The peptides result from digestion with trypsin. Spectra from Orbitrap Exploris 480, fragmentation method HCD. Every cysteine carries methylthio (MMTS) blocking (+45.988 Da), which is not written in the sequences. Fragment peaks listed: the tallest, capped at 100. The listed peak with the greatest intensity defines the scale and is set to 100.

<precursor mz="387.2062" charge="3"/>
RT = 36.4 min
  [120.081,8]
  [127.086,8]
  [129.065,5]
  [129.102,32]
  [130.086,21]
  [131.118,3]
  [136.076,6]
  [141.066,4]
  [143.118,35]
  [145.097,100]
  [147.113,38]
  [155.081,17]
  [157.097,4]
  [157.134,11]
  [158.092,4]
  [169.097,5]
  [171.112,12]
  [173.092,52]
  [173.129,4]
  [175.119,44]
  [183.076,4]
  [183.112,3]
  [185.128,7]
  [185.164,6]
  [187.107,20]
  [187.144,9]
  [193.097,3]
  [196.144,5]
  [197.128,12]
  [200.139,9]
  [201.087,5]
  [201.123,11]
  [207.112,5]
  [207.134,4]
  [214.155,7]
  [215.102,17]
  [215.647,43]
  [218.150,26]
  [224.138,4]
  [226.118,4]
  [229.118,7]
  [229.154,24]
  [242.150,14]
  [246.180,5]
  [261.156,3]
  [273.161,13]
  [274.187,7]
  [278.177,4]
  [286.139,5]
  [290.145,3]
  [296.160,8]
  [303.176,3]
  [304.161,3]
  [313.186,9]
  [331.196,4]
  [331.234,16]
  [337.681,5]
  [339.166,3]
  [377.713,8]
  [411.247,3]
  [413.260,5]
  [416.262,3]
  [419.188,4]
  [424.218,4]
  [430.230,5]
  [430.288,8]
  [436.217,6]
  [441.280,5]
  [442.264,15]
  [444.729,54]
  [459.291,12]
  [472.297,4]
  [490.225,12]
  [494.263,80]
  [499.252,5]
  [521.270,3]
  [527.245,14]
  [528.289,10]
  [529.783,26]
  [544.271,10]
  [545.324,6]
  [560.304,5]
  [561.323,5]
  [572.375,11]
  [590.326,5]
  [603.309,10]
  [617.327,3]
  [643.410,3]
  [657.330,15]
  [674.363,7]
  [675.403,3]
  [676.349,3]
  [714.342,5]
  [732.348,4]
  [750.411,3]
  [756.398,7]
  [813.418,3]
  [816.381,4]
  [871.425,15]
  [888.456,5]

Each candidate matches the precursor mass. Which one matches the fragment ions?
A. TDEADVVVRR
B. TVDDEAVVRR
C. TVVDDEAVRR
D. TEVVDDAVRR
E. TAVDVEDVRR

Option E.

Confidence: 99%
Identified fragments: 175.119 (y1 +R), 430.288 (y3 +VR), 215.647 (y3^2), 273.161 (y4^2 +D), 674.363 (y5 +E), 337.681 (y5^2), 888.456 (y7 +DV), 444.729 (y7^2), 494.263 (y8^2 +V), 529.783 (y9^2 +A), 173.092 (b2 +TA), 158.092 (y1-NH3), 413.260 (y3-NH3), 207.134 (y3-NH3^2), 528.289 (y4-NH3), 657.330 (y5-NH3), 756.398 (y6-NH3), 871.425 (y7-NH3), 436.217 (y7-NH3^2), 521.270 (y9-NH3^2), 155.081 (b2-H2O), 145.097 (a2), 143.118 (int(AV-CO)), 171.112 (int(AV)), 187.107 (int(VD-CO)), 201.123 (int(VE-CO)), 215.102 (int(VD)), 229.118 (int(VE)), 286.139 (int(AVD))